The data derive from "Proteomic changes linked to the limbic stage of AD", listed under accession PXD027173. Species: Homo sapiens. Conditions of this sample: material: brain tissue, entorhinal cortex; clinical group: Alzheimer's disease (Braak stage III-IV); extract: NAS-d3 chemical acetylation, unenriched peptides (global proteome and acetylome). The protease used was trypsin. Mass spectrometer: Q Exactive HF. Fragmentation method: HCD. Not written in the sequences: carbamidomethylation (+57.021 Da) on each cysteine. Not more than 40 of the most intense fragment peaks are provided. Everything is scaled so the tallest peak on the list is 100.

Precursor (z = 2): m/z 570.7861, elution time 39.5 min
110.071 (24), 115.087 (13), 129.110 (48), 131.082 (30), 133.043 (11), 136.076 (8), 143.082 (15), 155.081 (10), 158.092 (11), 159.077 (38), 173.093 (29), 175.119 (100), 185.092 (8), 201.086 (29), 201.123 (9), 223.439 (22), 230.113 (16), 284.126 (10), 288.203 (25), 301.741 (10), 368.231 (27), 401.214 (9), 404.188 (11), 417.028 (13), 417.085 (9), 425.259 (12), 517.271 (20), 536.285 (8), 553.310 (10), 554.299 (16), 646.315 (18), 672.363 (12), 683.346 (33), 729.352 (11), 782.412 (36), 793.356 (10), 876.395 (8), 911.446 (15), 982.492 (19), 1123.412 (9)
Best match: SAAEVEEHLR [99%]
Modifications: none; Monoisotopic mass: 1139.5571 Da; Precursor error: +0.5 ppm; Intensity explained: 61%; Backbone bonds with an ion: 8 of 9; Protein match: Ketimine reductase mu-crystallin (CRYM, Q14894); Position in protein: 9-18; Protein's organism: Homo sapiens
Fragment assignments: 110.07 (imm H), 115.09 (internal-AA-CO), 131.08 (a_2), 143.08 (internal-AA), 158.09 (y_1-NH3), 159.08 (b_2), 173.09 (internal-AE-CO), 175.12 (y_1), 201.09 (internal-AE), 230.11 (b_3), 288.20 (y_2), 425.26 (y_3), 536.29 (y_4-H2O), 554.30 (y_4), 683.35 (y_5), 782.41 (y_6), 911.45 (y_7), 982.49 (y_8)